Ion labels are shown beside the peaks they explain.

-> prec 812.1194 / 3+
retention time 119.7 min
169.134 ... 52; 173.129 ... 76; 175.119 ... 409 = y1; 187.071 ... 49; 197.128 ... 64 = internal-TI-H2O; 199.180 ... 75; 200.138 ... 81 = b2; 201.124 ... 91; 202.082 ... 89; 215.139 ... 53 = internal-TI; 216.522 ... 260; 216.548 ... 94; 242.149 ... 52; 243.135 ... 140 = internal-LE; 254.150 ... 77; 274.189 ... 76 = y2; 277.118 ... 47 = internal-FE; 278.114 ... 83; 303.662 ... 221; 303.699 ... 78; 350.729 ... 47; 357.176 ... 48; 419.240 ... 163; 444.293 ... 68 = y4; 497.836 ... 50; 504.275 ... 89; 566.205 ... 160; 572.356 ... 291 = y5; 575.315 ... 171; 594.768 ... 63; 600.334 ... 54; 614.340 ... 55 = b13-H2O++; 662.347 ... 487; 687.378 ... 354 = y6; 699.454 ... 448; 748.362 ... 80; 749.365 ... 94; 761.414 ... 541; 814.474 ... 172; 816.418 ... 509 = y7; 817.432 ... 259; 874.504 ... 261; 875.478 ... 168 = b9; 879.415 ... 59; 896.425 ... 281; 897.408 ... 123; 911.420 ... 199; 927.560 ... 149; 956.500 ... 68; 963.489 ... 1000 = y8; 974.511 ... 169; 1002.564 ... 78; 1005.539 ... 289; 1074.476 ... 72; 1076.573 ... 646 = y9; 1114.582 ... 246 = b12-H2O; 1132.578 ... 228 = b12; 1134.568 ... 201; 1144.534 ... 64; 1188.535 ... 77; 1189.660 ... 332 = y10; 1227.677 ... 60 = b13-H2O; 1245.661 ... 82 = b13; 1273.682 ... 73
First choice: AKLESFAAGVGTILLFEDQAVVR
Conf.: 0.99
Also possible: none in contention
Mods: none
Chemical formula: C111H180N28O33
Calculated monoisotopic mass: 2433.3268 Da
Explained intensity: 43%
Backbone bonds with an ion: 12 of 22
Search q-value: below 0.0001
Protein: Nitroreductase family protein (IGS65_006525, A0AAX1K0X5)
Residues: 84-106
Organism: Streptococcus mutans
Observed mass: 2433.336 Da
Likely co-fragmented peptide: YGNKDVAYYNLEMLVSATLDR, 3+, precursor 812.40. Ions: y4 504.275, y5 575.315, y6 662.347, b7 748.362, y7 761.414, y8 874.504, b8 911.420, y9 1005.539, b10 1188.535

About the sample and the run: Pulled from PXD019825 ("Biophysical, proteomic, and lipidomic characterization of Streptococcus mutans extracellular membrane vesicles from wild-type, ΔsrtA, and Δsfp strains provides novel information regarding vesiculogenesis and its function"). Taxonomy: Streptococcus mutans serotype C. Conditions of this sample: material: cytoplasmic membrane; medium: Terleckyj defined medium; genotype: wild type. Cleavage enzyme: trypsin. The peptides were measured on Q Exactive HF.